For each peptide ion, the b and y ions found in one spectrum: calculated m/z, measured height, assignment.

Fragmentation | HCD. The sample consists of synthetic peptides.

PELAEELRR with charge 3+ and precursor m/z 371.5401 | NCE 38
175.119 (I=100) "y1"
222.656 (I=30) "y3++"
227.103 (I=32) "b2"
287.177 (I=13) "y4++"
331.220 (I=5) "y2"
340.187 (I=7) "b3"
351.698 (I=8) "y5++"
387.217 (I=39) "y6++"
443.759 (I=49) "y7++"
508.280 (I=31) "y8++"
573.347 (I=3) "y4"
702.389 (I=7) "y5"
773.426 (I=14) "y6"

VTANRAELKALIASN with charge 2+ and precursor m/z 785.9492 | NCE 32
133.061 (I=31) "y1"
201.123 (I=27) "b2"
220.093 (I=23) "y2"
291.130 (I=16) "y3"
404.214 (I=11) "y4"
492.285 (I=21) "b9++"
527.804 (I=100) "b10++"
584.346 (I=94) "b11++"
613.342 (I=13) "b6"
640.888 (I=33) "b12++"
676.406 (I=9) "b13++"
719.922 (I=15) "b14++"
742.384 (I=41) "b7"
855.468 (I=77) "b8"
983.563 (I=40) "b9"
1054.600 (I=36) "b10"
1167.684 (I=41) "b11"
1280.769 (I=9) "b12"

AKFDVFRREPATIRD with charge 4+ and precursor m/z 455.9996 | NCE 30
134.045 (I=1) "y1"
200.139 (I=2) "b2"
252.642 (I=1) "y4++"
336.687 (I=1) "y6++"
347.208 (I=1) "b3"
383.877 (I=1) "b9+++"
403.230 (I=1) "y3"
453.921 (I=17) "y11+++"
462.235 (I=2) "b4"
479.259 (I=1) "y8++"
492.264 (I=5) "y12+++"
504.278 (I=2) "y4"
541.286 (I=100) "y13+++"
575.312 (I=1) "b9++"
575.315 (I=1) "y5"
583.985 (I=25) "y14+++"
672.367 (I=7) "y6"
801.410 (I=1) "y7"

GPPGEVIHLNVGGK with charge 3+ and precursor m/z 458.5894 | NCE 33
147.113 (I=54) "y1"
155.081 (I=100) "b2"
204.134 (I=21) "y2"
261.156 (I=47) "y3"
360.224 (I=14) "y4"
362.709 (I=39) "y7++"
394.208 (I=14) "b8++"
419.251 (I=13) "y8++"
438.198 (I=24) "b5"
474.267 (I=32) "y5"
507.772 (I=10) "b10++"
537.267 (I=20) "b6"
561.817 (I=41) "y11++"
587.351 (I=64) "y6"
610.343 (I=73) "y12++"
724.410 (I=83) "y7"
837.494 (I=38) "y8"
936.562 (I=17) "y9"
1122.627 (I=19) "y11"

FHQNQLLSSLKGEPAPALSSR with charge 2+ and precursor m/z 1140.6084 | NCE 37
175.119 (I=16) "y1"
262.151 (I=6) "y2"
285.135 (I=87) "b2"
349.183 (I=13) "y3"
413.193 (I=42) "b3"
462.267 (I=5) "y4"
527.236 (I=15) "b4"
630.357 (I=32) "y6"
655.295 (I=29) "b5"
701.394 (I=4) "y7"
768.379 (I=22) "b6"
798.447 (I=100) "y8"
881.463 (I=9) "b7"
927.489 (I=7) "y9"
984.511 (I=47) "y10"
1055.527 (I=4) "b9"
1112.606 (I=27) "y11"
1225.690 (I=15) "y12"
1312.722 (I=22) "y13"
1399.754 (I=46) "y14"
1512.838 (I=26) "y15"
1625.922 (I=14) "y16"
1868.024 (I=8) "y18"

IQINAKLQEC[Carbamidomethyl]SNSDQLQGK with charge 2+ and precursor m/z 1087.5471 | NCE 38
147.113 (I=8) "y1"
204.134 (I=27) "y2"
242.150 (I=100) "b2"
332.193 (I=21) "y3"
355.234 (I=13) "b3"
445.277 (I=16) "y4"
469.277 (I=10) "b4"
540.314 (I=13) "b5"
573.336 (I=12) "y5"
668.409 (I=8) "b6"
688.362 (I=6) "y6"
775.394 (I=7) "y7"
781.493 (I=12) "b7"
889.437 (I=1) "y8"
909.552 (I=4) "b8"
976.469 (I=7) "y9"
1038.594 (I=2) "b9"
1136.500 (I=6) "y10"
1265.543 (I=7) "y11"
1393.601 (I=2) "y12"
1506.685 (I=2) "y13"

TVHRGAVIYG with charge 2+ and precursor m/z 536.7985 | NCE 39
201.123 (I=6) "b2"
239.103 (I=49) "y2"
276.156 (I=2) "b5++"
311.675 (I=35) "b6++"
338.182 (I=3) "b3"
361.209 (I=22) "b7++"
368.211 (I=1) "y7++"
417.751 (I=3) "b8++"
494.283 (I=8) "b4"
522.292 (I=3) "y5"
551.305 (I=2) "b5"
622.342 (I=37) "b6"
721.410 (I=100) "b7"
735.415 (I=4) "y7"
834.494 (I=35) "b8"
872.474 (I=12) "y8"

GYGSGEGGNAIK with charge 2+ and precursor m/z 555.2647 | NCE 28
147.113 (I=18) "y1"
221.092 (I=35) "b2"
278.114 (I=17) "b3"
365.146 (I=7) "b4"
416.712 (I=4) "y9++"
445.222 (I=12) "y10++"
526.754 (I=8) "y11++"
559.320 (I=33) "y6"
688.362 (I=12) "y7"
745.384 (I=45) "y8"
832.416 (I=26) "y9"
889.437 (I=100) "y10"

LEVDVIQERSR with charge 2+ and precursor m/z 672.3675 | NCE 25
175.119 (I=4) "y1"
243.134 (I=16) "b2"
262.151 (I=3) "y2"
418.252 (I=14) "y3"
444.257 (I=100) "y7++"
457.229 (I=5) "b4"
501.770 (I=5) "y8++"
551.304 (I=52) "y9++"
556.298 (I=5) "b5"

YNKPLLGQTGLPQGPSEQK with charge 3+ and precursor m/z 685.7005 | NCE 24
136.074 (I=9) "immonium Y"
147.113 (I=4) "y1"
275.171 (I=3) "y2"
278.114 (I=6) "b2"
404.214 (I=1) "y3"
406.208 (I=3) "b3"
435.719 (I=100) "y8++"
457.758 (I=2) "b8++"
492.261 (I=5) "y9++"
508.282 (I=4) "b9++"
520.772 (I=1) "y10++"
536.793 (I=7) "b10++"
588.299 (I=6) "y5"
593.335 (I=11) "b11++"
616.345 (I=2) "b5"
645.320 (I=17) "y6"
663.836 (I=2) "y13++"
705.891 (I=1) "b13++"
720.378 (I=1) "y14++"
729.429 (I=6) "b6"
773.379 (I=4) "y7"
786.451 (I=2) "b7"
825.446 (I=4) "y16++"
826.444 (I=2) "b16++"
870.432 (I=97) "y8"
889.494 (I=3) "y17++"
890.965 (I=2) "b17++"
914.509 (I=4) "b8"
983.516 (I=3) "y9"
1015.557 (I=2) "b9"
1040.537 (I=7) "y10"
1072.579 (I=10) "b10"
1141.585 (I=2) "y11"
1185.663 (I=20) "b11"

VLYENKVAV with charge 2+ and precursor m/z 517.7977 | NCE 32
118.086 (I=33) "y1"
189.123 (I=36) "y2"
213.160 (I=100) "b2"
376.223 (I=8) "b3"
411.721 (I=12) "y7++"
416.287 (I=22) "y4"
459.258 (I=4) "b8++"
505.266 (I=5) "b4"
530.330 (I=40) "y5"
619.309 (I=3) "b5"
659.372 (I=43) "y6"
747.404 (I=30) "b6"
822.436 (I=95) "y7"
846.472 (I=23) "b7"
917.509 (I=14) "b8"
935.520 (I=15) "y8"

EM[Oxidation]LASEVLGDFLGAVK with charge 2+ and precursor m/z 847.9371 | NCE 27
147.113 (I=5) "y1"
246.181 (I=12) "y2"
277.085 (I=46) "b2"
374.240 (I=17) "y4"
390.169 (I=27) "b3"
461.206 (I=19) "b4"
634.392 (I=14) "y6"
677.281 (I=7) "b6"
749.419 (I=13) "y7"
776.349 (I=18) "b7"
806.441 (I=100) "y8"
889.434 (I=7) "b8"
919.525 (I=80) "y9"
1018.593 (I=46) "y10"
1147.636 (I=33) "y11"
1234.668 (I=71) "y12"
1305.705 (I=50) "y13"
1418.789 (I=32) "y14"

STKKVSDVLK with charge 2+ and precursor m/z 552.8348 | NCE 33
147.113 (I=100) "y1"
189.087 (I=8) "b2"
260.197 (I=25) "y2"
317.182 (I=3) "b3"
359.265 (I=14) "y3"
373.706 (I=6) "b7++"
423.240 (I=7) "b8++"
445.277 (I=7) "b4"
458.795 (I=26) "y8++"
474.292 (I=4) "y4"
509.319 (I=7) "y9++"
561.324 (I=16) "y5"
660.393 (I=43) "y6"
746.404 (I=13) "b7"
788.488 (I=44) "y7"
845.473 (I=20) "b8"
916.583 (I=10) "y8"